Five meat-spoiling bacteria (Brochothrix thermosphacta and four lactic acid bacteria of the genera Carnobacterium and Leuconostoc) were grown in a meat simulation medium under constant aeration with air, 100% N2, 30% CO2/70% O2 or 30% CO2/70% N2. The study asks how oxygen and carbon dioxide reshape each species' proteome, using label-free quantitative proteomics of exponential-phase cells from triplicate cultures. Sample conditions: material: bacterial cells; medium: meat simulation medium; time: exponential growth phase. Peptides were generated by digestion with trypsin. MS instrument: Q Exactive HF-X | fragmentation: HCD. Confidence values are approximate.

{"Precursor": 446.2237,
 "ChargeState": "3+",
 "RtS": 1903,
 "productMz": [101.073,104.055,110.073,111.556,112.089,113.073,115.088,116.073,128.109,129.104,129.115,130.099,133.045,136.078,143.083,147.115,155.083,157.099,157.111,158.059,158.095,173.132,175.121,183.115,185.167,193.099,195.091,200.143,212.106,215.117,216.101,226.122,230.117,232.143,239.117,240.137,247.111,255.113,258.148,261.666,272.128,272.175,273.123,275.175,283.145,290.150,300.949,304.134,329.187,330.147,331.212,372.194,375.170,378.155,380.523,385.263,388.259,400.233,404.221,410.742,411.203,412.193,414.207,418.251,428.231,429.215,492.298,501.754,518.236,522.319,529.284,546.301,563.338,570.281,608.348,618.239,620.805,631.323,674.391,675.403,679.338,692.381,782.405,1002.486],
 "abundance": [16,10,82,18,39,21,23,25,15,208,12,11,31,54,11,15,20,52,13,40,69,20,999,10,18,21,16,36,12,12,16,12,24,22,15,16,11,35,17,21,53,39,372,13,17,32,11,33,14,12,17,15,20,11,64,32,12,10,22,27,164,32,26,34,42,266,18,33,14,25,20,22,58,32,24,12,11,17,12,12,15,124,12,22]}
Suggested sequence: KMEELC(cam)QSVGR
Assignment confidence: 98%
PTMs: carbamidomethylation on C6
Error: +16.3 ppm
Share of listed intensity explained: 34%
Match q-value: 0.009
Measured neutral mass: 1335.649 Da
Stretches of unproven order: K1-E4
Identified fragments: y1 (175.121), y2 (232.143), y3 (331.212), y4 (418.251), y5 (546.301), b4 (518.236), b5 (631.323), y1-H2O (157.111), y1-NH3 (158.095), y2-NH3 (215.117), y4-H2O (400.233), y5-NH3 (529.284), int QSVG (372.194), Q immonium (101.073), M immonium (104.055), R-NH3 immonium (112.089), R immonium (129.115), C(cam) immonium (133.045)